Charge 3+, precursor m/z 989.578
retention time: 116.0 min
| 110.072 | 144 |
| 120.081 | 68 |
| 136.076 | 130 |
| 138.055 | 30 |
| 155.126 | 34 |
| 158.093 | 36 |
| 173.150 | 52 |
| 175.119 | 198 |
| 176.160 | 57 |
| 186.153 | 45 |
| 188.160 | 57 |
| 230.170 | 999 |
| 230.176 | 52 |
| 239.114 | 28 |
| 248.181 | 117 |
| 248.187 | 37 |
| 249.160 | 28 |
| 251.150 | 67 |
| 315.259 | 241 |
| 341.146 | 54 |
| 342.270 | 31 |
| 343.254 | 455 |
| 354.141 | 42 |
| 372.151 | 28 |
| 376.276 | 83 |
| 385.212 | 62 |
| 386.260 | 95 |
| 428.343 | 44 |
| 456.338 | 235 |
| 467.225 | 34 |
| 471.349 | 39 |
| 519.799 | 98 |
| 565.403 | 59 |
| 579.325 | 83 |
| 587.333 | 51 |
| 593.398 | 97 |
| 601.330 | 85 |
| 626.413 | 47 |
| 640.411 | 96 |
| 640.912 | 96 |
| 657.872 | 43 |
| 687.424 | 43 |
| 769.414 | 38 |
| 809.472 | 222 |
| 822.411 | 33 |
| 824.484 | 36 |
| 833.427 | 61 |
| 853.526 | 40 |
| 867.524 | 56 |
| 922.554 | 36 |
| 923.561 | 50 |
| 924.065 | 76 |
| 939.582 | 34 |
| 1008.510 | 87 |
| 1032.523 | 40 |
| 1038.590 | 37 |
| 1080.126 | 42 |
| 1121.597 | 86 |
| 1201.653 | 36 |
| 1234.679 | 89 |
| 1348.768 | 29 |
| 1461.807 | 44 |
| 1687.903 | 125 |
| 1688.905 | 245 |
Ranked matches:
1. (tmt)-IIHTDIK(tmt)PENILLSVNEQYIR - 0.99
Modified residues: a TMT 6/10/11-plex tag on the N-terminus and a TMT 6/10/11-plex tag on K7 | Chemical formula: C129[13C]8H226N32[15N]2O38 | Calculated mass: 2965.7006 Da | Share of listed intensity explained: 73% | Protein's organism: Homo sapiens | Residues whose order the peaks leave open: T4-D5, P8-E9, N10-I11, S14-V15, N16-E17, Q18-I20
Marked peaks:
110.072 imm H
136.076 imm Y
158.093 y1-NH3
175.119 y1
230.170 intact tag
239.114 internal HT
251.150 internal IH
315.259 a1
341.146 internal PEN
343.254 b1
354.141 internal HTD
372.151 internal NEQ
428.343 a2
456.338 b2
467.225 internal IHTD
471.349 internal IK(tmt)
565.403 a3
579.325 y4
593.398 b3
640.411 b7(2+)
640.912 b7(2+) iso1
687.424 internal TDIK(tmt)
809.472 b5
822.411 y6
922.554 b6
923.561 b12(2+)
924.065 b12(2+) iso1
1008.510 y8
1121.597 y9
1234.679 y10
1461.807 y12
1687.903 y14
1688.905 y14 iso1

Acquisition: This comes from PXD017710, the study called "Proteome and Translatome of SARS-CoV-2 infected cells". The biological material was derived from Homo sapiens. Conditions of this sample: run type: fraction series; material: cells; fraction: 6. The digestion used trypsin. MS instrument: Q Exactive HF | fragmentation: HCD.